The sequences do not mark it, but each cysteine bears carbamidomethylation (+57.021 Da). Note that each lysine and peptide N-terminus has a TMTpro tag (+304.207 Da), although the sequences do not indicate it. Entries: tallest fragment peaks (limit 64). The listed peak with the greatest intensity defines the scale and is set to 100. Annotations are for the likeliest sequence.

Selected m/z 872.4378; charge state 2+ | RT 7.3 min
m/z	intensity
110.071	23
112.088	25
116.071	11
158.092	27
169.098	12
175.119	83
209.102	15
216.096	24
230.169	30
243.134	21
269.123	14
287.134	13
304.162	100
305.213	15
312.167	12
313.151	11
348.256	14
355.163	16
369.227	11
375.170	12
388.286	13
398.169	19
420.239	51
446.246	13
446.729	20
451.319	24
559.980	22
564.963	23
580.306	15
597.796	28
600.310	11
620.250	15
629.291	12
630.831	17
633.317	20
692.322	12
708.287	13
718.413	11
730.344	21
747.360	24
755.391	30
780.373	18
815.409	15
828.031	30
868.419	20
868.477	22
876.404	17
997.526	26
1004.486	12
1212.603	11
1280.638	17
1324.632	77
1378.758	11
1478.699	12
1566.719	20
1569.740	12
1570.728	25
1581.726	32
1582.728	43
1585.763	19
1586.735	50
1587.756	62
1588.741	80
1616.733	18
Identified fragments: y1+ +R at 175.119; y2+ +E at 304.162; y5+ +TVE at 633.317; y6+ +N at 747.360; y7+ +E at 876.404; y11+ at 1324.632; b1+ +D at 420.239; b4+ +FTS at 755.391; b5+ +L at 868.477; b6+ +E at 997.526; b8+ +NT at 1212.603; b11+ +VEE at 1569.740; y1-NH3+ at 158.092; y2-NH3+ at 287.134; y6-NH3+ at 730.344; imm(R-NH3) at 112.088; whole tag at 305.213
Best candidate: DFTSLENTVEER
Conf.: high, 99%
Elemental formula: C68[13C]7H119N17[15N]2O28; Error: -2.1 ppm; Intensity explained: 37%; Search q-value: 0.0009; From protein: Cytoskeleton-associated protein 4 (CKAP4, Q07065); Taxon: Homo sapiens; Measured neutral mass: 1742.861 Da

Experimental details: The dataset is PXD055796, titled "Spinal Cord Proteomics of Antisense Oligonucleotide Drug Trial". The analysed material came from Homo sapiens. The sample: run type: fraction series; material: spinal cord tissue; extract: high-pH reversed-phase peptide fraction; fraction: 43. Enzyme used for proteolysis: trypsin. Which instrument and fragmentation? Orbitrap Astral and HCD.